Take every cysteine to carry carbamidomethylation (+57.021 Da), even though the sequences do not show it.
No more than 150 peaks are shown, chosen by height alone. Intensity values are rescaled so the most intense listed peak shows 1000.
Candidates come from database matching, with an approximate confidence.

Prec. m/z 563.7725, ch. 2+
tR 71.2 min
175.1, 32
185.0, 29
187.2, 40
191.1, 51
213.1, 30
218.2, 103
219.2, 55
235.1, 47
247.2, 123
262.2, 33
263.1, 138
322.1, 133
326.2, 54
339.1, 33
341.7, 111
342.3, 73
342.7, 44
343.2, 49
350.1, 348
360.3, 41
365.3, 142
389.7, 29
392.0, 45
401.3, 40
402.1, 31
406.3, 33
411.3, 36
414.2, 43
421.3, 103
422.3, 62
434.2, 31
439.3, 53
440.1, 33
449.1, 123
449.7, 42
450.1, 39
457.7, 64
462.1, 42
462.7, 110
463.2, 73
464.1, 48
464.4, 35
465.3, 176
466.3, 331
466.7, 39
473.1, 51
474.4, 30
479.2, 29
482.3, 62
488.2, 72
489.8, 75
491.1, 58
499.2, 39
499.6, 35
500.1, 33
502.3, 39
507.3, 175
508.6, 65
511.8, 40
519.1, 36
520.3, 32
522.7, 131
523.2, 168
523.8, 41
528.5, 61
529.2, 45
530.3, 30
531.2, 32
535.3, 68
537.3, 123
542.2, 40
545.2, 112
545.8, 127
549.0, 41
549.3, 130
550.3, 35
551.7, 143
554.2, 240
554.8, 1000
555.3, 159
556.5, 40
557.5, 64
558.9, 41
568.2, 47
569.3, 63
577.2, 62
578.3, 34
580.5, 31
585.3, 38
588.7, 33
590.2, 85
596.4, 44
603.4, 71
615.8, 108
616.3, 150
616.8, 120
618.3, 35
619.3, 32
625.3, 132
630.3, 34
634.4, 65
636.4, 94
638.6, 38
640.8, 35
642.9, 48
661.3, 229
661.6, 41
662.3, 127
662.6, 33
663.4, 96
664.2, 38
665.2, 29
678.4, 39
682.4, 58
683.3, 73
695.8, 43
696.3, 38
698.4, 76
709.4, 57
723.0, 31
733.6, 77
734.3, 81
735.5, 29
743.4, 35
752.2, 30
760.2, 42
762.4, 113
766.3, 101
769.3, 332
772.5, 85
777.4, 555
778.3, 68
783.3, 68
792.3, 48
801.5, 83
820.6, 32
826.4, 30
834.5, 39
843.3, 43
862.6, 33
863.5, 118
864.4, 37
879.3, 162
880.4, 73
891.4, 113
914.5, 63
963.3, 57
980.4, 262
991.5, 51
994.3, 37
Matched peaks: 218.2 y2, 326.2 b3-H2O, 365.3 y3, 463.2 a4, 466.3 y4, 473.1 b4-H2O, 491.1 b4, 507.3 y9^2+, 537.3 y5, 554.8 parent-H2O^2+, 590.2 b5, 618.3 y6-H2O, 636.4 y6, 661.3 b6, 734.3 a7, 762.4 b7, 891.4 b8-H2O, 980.4 b9
Peptide candidates:
  [Acetyl]-ATEM[Oxidation]VATFAK, 99%
Modified residues: acetylation on the N-terminus and oxidation on M4
Formula: C49H79N11O17S
Mass error: -6.4 ppm
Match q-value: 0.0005
From protein: Tryptophan synthase (AB1Y20_005804, A0AB34J0V0)
Residues: 2-11

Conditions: Sampled organism(s): Prymnesium parvum. Recorded for this sample: strain: 12B1; material: lyophilized cell pellet; extract: tryptic peptides (urea/SDS lysate). Enzyme: trypsin. For these measurements the instrument was Orbitrap Fusion and fragmentation was done by CID. Expect fragment mass errors of up to 0.5 m/z.